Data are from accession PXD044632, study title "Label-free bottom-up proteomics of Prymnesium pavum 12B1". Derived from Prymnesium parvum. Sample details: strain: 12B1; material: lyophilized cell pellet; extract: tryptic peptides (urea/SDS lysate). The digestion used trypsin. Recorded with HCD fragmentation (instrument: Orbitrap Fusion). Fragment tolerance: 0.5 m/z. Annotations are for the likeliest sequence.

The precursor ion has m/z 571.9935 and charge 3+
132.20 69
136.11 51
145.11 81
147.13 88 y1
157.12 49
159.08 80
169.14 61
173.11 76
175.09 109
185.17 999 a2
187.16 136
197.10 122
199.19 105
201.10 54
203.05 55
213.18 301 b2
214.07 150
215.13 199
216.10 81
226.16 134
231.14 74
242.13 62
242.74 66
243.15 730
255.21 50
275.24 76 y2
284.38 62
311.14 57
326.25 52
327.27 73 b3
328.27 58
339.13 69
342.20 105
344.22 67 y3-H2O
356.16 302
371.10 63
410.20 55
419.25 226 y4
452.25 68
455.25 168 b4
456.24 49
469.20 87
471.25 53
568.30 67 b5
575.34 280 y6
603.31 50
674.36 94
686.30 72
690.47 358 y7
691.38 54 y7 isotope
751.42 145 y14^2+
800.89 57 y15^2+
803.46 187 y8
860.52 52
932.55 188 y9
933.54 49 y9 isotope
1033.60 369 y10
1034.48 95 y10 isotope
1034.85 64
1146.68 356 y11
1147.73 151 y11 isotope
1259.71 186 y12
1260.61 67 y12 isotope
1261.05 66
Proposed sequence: IVNQILTEIDGVGSKK (prob. 99%)
Elemental formula: C75H132N20O25; Monoisotopic mass: 1712.9672 Da; Bonds covered: 13 of 15; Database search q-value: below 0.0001; Source protein: Vesicle-fusing ATPase (AB1Y20_016670, A0AB34ICB6); Taxon: Prymnesium parvum